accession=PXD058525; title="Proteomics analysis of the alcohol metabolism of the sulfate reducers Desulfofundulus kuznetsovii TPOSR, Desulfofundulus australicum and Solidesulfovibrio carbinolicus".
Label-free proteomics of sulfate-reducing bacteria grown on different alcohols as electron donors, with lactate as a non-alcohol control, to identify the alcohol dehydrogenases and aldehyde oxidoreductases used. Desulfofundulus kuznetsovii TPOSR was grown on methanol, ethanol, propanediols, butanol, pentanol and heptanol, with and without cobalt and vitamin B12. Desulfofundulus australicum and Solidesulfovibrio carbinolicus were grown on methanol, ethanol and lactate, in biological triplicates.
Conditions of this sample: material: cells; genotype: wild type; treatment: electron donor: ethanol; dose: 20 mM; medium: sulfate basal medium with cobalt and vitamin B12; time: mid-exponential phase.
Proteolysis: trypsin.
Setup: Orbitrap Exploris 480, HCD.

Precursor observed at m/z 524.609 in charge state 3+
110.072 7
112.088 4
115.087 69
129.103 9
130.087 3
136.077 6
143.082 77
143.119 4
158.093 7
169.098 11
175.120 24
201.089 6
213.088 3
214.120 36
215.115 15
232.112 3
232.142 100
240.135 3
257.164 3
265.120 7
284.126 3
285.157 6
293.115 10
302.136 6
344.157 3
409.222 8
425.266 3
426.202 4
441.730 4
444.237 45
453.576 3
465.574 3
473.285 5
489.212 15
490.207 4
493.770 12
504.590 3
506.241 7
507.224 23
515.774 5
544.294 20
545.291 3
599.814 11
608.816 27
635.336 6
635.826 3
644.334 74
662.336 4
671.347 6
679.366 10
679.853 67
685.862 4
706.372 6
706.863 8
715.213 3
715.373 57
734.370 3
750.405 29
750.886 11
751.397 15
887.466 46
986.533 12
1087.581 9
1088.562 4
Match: AAAAAETVHAH[Oxidation]THLR (65%) / AAAAAETVHAHTH[Oxidation]LR (5%) / something else (30%)
Ions assigned for the leading candidate: immonium H at 110.072 | immonium R-NH3 at 112.088 | a_2 at 115.087 | b_2 at 143.082 | y_1-NH3 at 158.093 | y_1 at 175.120 | int. AE at 201.089 | b_3 at 214.120 | a_4 at 257.164 | int. AET-H2O at 284.126 | b_4 at 285.157 | int. AET at 302.136 | int. TVHA at 409.222 | y_3 at 425.266 | y_7++ at 444.237 | y_8++ at 493.770 | y_9++ at 544.294 | y_10-H2O++ at 599.814 | y_10++ at 608.816 | y_11-H2O++ at 635.336 | y_11-NH3++ at 635.826 | y_11++ at 644.334 | y_5-NH3 at 662.336 | y_5 at 679.366 | y_12++ at 679.853 | y_13-H2O++ at 706.372 | y_13-NH3++ at 706.863 | y_13++ at 715.373 | y_6 at 750.405 | y_14++ at 750.886 | y_7 at 887.466 | y_8 at 986.533 | y_9 at 1087.581